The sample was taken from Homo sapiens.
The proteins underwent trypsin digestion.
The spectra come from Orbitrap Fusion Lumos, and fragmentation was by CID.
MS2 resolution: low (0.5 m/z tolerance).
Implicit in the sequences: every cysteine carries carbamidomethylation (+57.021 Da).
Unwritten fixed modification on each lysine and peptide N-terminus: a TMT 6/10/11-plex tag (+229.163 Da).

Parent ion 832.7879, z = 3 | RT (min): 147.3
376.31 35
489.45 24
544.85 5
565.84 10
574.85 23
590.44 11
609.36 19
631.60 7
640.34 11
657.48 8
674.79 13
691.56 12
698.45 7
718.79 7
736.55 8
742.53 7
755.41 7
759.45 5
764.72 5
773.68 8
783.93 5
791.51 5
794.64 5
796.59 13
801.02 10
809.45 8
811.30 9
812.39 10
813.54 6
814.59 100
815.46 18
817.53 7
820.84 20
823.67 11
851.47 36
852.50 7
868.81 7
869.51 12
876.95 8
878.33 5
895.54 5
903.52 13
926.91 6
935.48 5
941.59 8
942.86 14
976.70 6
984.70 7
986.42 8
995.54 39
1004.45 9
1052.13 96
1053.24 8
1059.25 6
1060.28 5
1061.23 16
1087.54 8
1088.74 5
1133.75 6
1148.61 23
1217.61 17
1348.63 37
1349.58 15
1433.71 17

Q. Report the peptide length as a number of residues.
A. Peptide length = 17 residues.

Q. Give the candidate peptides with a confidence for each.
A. IELIQDFEMPTVCTTIK [99%]

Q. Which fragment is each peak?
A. [(376.31, "y1"), (489.45, "y2"), (590.44, "y3"), (691.56, "y4"), (851.47, "y5"), (1148.61, "y8"), (574.85, "y8++"), (640.34, "y9++"), (698.45, "b4"), (941.59, "b6"), (1217.61, "b8"), (609.36, "b8++"), (1348.63, "b9"), (674.79, "b9++"), (823.67, "b12++"), (903.52, "b13++"), (1061.23, "b16++"), (565.84, "y8-H2O++"), (809.45, "b5-NH3"), (814.59, "b12-H2O++"), (995.54, "b15-H2O++"), (1052.13, "b16-H2O++"), (852.50, "y5 isotope"), (1349.58, "b9 isotope")]

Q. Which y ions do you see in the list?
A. y1, y2, y3, y4, y5, y8 and y9.

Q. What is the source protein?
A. Nucleolar protein 10 (NOL10, Q9BSC4), residues 43 to 59.

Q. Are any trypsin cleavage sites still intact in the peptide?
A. No missed sites.

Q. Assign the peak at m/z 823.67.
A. It is b12++ at m/z 823.67: the first 12 residues (IELIQDFEMPTV), charge 2+.